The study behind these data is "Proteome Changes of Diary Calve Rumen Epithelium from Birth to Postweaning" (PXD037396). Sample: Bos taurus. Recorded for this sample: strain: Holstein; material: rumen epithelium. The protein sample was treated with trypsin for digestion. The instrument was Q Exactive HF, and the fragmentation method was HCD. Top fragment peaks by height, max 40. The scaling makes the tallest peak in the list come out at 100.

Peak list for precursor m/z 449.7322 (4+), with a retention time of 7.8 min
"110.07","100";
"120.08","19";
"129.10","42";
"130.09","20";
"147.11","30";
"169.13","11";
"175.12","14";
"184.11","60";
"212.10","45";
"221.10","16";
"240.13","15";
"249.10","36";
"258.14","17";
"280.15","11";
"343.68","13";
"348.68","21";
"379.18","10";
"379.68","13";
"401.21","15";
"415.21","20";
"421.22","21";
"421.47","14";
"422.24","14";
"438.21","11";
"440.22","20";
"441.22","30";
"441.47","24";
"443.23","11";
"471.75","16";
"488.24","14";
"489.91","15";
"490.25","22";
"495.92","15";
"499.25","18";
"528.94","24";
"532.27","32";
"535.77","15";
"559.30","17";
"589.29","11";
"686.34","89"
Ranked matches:
1. NPVERPGNVHHHFQK: very high
Elemental formula: C79H118N28O21
Mass error: -1.6 ppm
Explained intensity: 49%
Bond coverage: 7 of 14
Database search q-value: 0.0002
Peak identities: immonium H = 110.07; immonium F = 120.08; y1-H2O = 129.10; y1-NH3 = 130.09; y1 = 147.11; a2 = 184.11; b2 = 212.10; y2-NH3 = 258.14; y4^2+ = 280.15; y5^2+ = 348.68; y14^4+ = 421.22; y14^4+ isotope = 421.47; y3 = 422.24; y12^3+ = 495.92; y13^3+ = 528.94; y4 = 559.30